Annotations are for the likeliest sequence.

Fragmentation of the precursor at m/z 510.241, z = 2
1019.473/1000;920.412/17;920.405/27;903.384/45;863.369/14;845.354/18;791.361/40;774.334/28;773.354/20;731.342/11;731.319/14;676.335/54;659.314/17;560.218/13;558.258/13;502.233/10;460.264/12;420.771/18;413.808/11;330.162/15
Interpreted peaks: 460.26 -> y3 +RER; 676.34 -> y5 +TD; 791.36 -> y6 +D; 920.41 -> y7 +E; 560.22 -> b5; 845.35 -> b7 +RE; 558.26 -> y4-NH3; 659.31 -> y5-NH3; 773.35 -> y6-H2O; 774.33 -> y6-NH3; 903.38 -> y7-NH3; 1019.47 -> precursor
Leading candidate: VEDTDRER - high, 99%
Modified residues: none; Elemental formula: C39H66N14O18; Theoretical neutral mass: 1018.4680 Da; Intensity explained: 92%; Backbone bonds with an ion: 5 of 7; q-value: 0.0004

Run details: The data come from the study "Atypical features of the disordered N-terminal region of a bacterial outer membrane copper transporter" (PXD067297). Taxon: Caulobacter vibrioides NA1000. Proteins were proteolysed with trypsin. The experiment used timsTOF Pro as its mass spectrometer.